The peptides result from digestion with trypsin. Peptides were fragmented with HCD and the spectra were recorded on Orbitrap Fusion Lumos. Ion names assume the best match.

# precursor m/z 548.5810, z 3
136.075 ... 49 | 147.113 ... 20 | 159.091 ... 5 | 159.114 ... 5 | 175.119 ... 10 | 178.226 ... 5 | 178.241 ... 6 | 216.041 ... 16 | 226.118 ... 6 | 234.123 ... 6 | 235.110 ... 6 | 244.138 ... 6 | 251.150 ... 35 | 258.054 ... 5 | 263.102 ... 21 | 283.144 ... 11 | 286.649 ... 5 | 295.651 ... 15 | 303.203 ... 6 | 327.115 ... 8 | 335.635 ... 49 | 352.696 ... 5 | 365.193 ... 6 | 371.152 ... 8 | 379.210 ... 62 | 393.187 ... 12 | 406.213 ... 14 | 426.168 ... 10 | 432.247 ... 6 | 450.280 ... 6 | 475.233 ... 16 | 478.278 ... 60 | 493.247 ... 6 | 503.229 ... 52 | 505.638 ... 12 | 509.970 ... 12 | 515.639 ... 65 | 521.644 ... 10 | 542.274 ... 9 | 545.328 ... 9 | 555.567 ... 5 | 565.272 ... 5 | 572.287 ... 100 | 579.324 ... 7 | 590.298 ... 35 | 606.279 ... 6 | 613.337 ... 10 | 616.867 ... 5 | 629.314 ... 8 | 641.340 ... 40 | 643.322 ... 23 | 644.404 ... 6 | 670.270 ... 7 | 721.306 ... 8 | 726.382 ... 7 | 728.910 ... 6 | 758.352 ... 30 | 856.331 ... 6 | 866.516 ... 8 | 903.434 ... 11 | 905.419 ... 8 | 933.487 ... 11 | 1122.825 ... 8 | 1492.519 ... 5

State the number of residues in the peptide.
Length: 13 residues.

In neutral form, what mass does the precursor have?
Computed: 1642.721 Da. Method: (m/z − 1.00728) × 3.

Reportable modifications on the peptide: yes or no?
Yes, it carries phosphorylation on S10 and carbamidomethylation on C11.

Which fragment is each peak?
147.113	y_1
406.213	y_3
670.270	y_5
335.635	y_5++
371.152	y_6++
856.331	y_7
251.150	b_2
379.210	b_3
478.278	b_4
641.340	b_5
903.434	b_7
475.233	y_4-H3PO4
572.287	y_5-H3PO4
286.649	y_5-H3PO4++
643.322	y_6-H3PO4
758.352	y_7-H3PO4
905.419	y_8-H3PO4
450.280	a_4
235.110	FD-CO internal
263.102	FD internal
365.193	HQV internal
426.168	YFD internal
136.075	Y immonium

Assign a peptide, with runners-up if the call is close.
  LHQVYFDAPS(ph)C(cam)VK [99%]

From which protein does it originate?
Synaptophysin (Syp, Q62277), residues 77 to 89.

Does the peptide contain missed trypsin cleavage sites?
No.

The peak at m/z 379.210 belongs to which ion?
For m/z 379.210, the assignment is b_3: the first 3 residues (LHQ), charge 1+.